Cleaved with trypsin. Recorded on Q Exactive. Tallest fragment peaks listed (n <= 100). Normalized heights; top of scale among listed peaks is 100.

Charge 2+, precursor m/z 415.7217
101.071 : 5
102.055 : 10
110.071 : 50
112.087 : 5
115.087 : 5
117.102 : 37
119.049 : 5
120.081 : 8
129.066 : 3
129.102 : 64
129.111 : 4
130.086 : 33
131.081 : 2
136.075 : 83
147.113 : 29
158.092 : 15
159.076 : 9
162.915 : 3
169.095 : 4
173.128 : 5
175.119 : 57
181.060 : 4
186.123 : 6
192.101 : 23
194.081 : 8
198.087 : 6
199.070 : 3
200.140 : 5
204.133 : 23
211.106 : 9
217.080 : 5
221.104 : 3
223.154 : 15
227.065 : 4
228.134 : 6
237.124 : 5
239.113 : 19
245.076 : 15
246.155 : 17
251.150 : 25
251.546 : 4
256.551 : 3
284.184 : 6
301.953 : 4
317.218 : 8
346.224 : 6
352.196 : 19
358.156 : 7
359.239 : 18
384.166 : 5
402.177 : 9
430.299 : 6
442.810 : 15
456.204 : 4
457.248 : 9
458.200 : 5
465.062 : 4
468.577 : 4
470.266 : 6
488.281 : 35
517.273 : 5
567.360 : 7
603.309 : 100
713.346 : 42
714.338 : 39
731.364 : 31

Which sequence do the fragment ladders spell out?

Precursor: m/z 415.7217; charge: 2+; neutral mass: 829.429 Da.

y series, read from the C-terminus, starting from water plus a proton (19.018):
y1 175.119: +156.101 = R
y2 246.155: +71.036 = A
y3 359.239: +113.084 = L/I
y4 488.281: +129.042 = E
y5 603.309: +115.028 = D
y6 731.364: +128.055 = Q
Delta mass, final y ion to intact peptide (MH+): 99.07 = V

The matching peptide is VQDELAR; 829.429 Da is its calculated mass. Note that the steps do not separate L from I.

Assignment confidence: 99%
Peak labels: 101.07 -> Q immonium; 102.06 -> E immonium; 112.09 -> R-NH3 immonium; 158.09 -> y1-NH3; 175.12 -> y1; 200.14 -> a2; 211.11 -> b2-NH3; 228.13 -> b2; 246.16 -> y2; 359.24 -> y3; 470.27 -> y4-H2O; 488.28 -> y4; 603.31 -> y5; 714.34 -> y6-NH3; 731.36 -> y6
Probable co-eluting peptide: YTHLIGK [z=2] - 147.11 -> y1; 204.13 -> y2; 317.22 -> y3; 402.18 -> b3; 430.30 -> y4; 567.36 -> y5